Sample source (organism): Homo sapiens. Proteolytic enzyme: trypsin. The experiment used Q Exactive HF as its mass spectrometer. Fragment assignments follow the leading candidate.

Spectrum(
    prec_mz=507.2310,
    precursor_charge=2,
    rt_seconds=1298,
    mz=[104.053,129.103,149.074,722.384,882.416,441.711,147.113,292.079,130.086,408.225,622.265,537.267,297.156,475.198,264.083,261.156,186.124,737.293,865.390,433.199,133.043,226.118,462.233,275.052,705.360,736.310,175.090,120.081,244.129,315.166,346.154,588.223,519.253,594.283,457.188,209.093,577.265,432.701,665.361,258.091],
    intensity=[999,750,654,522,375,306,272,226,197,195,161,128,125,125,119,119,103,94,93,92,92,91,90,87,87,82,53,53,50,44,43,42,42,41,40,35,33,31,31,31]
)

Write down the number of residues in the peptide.
The peptide is 8 residues long.

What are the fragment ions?
M immonium at 104.053, y1-H2O at 129.103, y6 at 722.384, y7 at 882.416, y7++ at 441.711, y1 at 147.113, b2 at 292.079, y1-NH3 at 130.086, y3 at 408.225, y4 at 537.267, internal-GKE-H2O at 297.156, internal-C[+57.0215]GKE at 475.198, a2 at 264.083, y2 at 261.156, internal-GK at 186.124, y7-NH3 at 865.390, y7-NH3++ at 433.199, C(cam) immonium at 133.043, internal-GKEF at 462.233, y6-NH3 at 705.360, F immonium at 120.081, y2-NH3 at 244.129, internal-GKE at 315.166, internal-C[+57.0215]GK at 346.154, b5-H2O at 588.223, y4-H2O at 519.253, y7-H2O++ at 432.701, y5 at 665.361

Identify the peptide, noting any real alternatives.
MC[+57.0215]GKEFNK (confidence 99%)

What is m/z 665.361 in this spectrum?
m/z 665.361 is labelled y5, which refers to the last 5 residues (KEFNK), charge 1+.

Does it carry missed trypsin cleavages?
Missed sites: 1, after K4.

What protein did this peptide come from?
Calbindin (CALB1, P05937), residues 186 to 193.